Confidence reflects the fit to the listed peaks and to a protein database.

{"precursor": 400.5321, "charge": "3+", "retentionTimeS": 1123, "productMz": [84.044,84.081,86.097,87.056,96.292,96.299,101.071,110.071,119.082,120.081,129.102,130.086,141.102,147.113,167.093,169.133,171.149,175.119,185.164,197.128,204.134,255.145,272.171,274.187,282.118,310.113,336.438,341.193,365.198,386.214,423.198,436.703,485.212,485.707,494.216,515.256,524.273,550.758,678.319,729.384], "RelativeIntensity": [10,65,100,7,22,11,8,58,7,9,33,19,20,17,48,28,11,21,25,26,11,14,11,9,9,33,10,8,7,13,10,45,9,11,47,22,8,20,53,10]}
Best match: VIDH(+57.02)YENPR
Match confidence: high
Mods: carbamidomethylation on H4
Molecular formula: C52H78N16O17
Intensity explained: 57%
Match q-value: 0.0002
Protein's organism: Escherichia coli
Peak annotations:
ion	m/z
y1	175.119
y2	272.171
y3	386.214
y4	515.256
y5	678.319
y6(2+)	436.703
y7(2+)	494.216
y8(2+)	550.758
y2-NH3	255.145
y7-H2O(2+)	485.212
y7-NH3(2+)	485.707
a2	185.164
int(DH(+57.02)-CO)	282.118
int(DH(+57.02))	310.113
int(IDH(+57.02))	423.198
immonium E-H2O	84.044
immonium L/I	86.097
immonium N	87.056
immonium H	110.071

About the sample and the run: organism=Escherichia coli. Cleavage enzyme: trypsin. Fragmentation was carried out by HCD, with Q Exactive as the instrument.